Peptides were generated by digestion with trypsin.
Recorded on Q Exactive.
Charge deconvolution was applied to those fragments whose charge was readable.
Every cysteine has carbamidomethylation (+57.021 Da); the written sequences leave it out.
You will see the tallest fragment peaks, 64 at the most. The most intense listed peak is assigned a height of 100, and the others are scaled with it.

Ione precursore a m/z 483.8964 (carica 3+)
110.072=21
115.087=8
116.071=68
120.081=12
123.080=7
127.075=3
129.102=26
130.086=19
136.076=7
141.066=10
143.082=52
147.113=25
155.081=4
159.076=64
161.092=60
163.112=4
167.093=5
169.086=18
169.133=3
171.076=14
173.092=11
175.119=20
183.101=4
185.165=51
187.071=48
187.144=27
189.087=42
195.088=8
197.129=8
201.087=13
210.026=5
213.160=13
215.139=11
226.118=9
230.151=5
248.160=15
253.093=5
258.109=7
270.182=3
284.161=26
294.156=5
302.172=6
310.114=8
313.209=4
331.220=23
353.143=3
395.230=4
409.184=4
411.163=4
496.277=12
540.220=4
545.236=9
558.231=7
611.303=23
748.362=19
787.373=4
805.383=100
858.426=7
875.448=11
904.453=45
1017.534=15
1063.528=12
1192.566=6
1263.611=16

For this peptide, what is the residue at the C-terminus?
Residue: arginine (R).

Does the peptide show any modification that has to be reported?
Modifications to report: none.

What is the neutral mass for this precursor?
Mass (neutral) 1448.667 Da, computed as (m/z − 1.00728) × 3.

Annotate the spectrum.
y1+ +R (175.119), y2+ +R (331.220), y7+ (875.448), y9+ +ST (1063.528), y10+ +E (1192.566), y11+ +A (1263.611), b2+ +DA (187.071), b3+ +A (258.109), y2-H2O+ (313.209), y7-NH3+ (858.426), a2+ (159.076), int PQFGD (545.236), imm(F) (120.081)

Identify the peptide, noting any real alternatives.
DAAESTPQFGDRR (almost certain)

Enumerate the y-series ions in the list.
y1, y2, y7, y9, y10 and y11.

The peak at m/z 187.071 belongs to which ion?
Peak m/z 187.071 -> b2+: the first 2 residues (DA), charge 1+.

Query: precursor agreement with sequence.
From the calculated m/z, 483.8954, an error of +2.0 ppm follows.